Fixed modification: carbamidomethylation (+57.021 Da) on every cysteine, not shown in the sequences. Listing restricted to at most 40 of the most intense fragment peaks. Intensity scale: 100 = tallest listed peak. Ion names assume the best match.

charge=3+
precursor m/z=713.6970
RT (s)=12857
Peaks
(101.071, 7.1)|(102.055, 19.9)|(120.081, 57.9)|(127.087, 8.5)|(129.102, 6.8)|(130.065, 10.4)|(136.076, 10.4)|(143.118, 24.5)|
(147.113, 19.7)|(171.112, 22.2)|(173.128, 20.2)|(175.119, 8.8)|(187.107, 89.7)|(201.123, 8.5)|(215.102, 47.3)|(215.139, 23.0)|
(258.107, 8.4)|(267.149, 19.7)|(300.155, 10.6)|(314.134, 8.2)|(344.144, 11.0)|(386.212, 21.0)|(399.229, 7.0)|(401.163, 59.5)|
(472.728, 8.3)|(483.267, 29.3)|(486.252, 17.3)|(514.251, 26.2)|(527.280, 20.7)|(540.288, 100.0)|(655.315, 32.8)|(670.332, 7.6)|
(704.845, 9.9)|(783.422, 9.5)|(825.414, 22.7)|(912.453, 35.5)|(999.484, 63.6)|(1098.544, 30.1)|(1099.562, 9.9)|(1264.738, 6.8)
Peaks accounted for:
175.12 y1
386.21 y4
483.27 y5
540.29 y6
655.32 y7
825.41 y9
999.48 y11
1098.54 y12
215.10 b2
344.14 b3
401.16 b4
514.25 b5
670.33 b7
783.42 b8
912.45 b9
187.11 a2
486.25 a5
143.12 GI-CO internal
171.11 GI internal
173.13 SL-CO internal
201.12 SL internal
258.11 EQ internal
300.16 EGI internal
101.07 immonium Q
102.06 immonium E
Best candidate: DVEGIVGLEQVSSLGDGPPGGR as its M+1 isotope - 0.90
Molecular formula: C90H148N26O34; Intensity explained: 76%; Protein: Myosin-14 (MYH14, Q7Z406); Location: 640-661; Species: Homo sapiens; Precursor neutral mass: 2138.069 Da (M+1 peak)

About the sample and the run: Taxon: Homo sapiens. Recorded for this sample: fraction: 04. Proteolytic enzyme: trypsin. Fragmentation used: HCD.